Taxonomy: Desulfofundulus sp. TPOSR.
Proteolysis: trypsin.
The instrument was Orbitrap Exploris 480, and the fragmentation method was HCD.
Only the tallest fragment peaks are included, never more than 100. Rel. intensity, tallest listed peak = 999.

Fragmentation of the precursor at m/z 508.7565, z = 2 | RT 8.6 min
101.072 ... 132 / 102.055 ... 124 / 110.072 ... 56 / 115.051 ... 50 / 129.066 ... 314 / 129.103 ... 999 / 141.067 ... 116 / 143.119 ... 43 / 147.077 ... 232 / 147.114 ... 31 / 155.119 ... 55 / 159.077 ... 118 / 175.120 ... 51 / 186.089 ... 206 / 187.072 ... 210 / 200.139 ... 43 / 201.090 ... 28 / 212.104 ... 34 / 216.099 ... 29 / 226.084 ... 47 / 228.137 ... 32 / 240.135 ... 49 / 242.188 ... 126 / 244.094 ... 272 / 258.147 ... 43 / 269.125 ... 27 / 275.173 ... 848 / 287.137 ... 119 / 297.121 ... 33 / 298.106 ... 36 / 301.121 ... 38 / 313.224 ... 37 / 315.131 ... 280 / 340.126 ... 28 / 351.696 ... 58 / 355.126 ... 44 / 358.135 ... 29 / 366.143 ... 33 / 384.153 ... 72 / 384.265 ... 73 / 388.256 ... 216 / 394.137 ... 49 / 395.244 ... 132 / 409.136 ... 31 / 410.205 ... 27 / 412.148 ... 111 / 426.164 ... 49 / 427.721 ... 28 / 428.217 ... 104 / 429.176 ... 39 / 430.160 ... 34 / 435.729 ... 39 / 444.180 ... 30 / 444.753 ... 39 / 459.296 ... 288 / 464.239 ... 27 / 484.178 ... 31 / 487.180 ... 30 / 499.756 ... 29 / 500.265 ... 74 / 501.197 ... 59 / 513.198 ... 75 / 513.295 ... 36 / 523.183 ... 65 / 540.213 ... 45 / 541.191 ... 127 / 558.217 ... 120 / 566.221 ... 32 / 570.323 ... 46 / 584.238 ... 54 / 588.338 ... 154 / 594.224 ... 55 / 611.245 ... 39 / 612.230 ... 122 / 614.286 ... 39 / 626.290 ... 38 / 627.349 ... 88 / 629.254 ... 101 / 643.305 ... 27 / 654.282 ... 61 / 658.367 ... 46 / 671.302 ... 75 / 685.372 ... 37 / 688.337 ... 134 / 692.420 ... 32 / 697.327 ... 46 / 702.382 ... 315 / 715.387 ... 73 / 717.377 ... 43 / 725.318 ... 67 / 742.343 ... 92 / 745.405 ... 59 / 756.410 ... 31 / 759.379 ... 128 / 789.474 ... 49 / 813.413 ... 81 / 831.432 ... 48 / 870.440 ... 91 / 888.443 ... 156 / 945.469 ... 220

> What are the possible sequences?
AGGENEAIKAG
Confidence: very strong

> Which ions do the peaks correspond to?
y3 at 275.173, y7 at 702.382, b2 at 129.066, y5 at 459.296, b4 at 315.131, internal EN at 244.094, y2 at 147.077, y10 at 945.469, y4 at 388.256, internal GE at 187.072, b3 at 186.089, y9 at 888.443, y6 at 588.338, a2 at 101.072, b6-NH3 at 541.191, internal IK at 242.188, E immonium at 102.055, b7-NH3 at 612.230, b6 at 558.217, a4 at 287.137, internal GE-CO at 159.077, b5-NH3 at 412.148, internal NEAI at 428.217, b7 at 629.254, b8 at 742.343, b9 at 870.440, y8-H2O at 813.413, internal AIKA at 384.265, b8-NH3 at 725.318, y7++ at 351.696, internal GG at 115.051, y8 at 831.432, internal EN-H2O at 226.084, y6-H2O at 570.323, b6-H2O at 540.213, internal KA at 200.139, y3-NH3 at 258.147, b7-H2O at 611.245, b5 at 429.176, internal AIK at 313.224, internal GENE at 430.160, b4-H2O at 297.121, internal GGEN at 358.135, internal EN-CO at 216.099, parent-H2O++ at 499.756, internal EA at 201.090

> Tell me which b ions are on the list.
b2, b3, b4, b5, b6, b7, b8 and b9.

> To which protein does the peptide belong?
Iron only hydrogenase large subunit, C-terminal domain (SAMN02745219_01256, A0A1M6EN10, Desulfofundulus thermosubterraneus), residues 252 to 262.

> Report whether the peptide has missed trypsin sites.
The enzyme failed to cut after K9, giving a count of 1.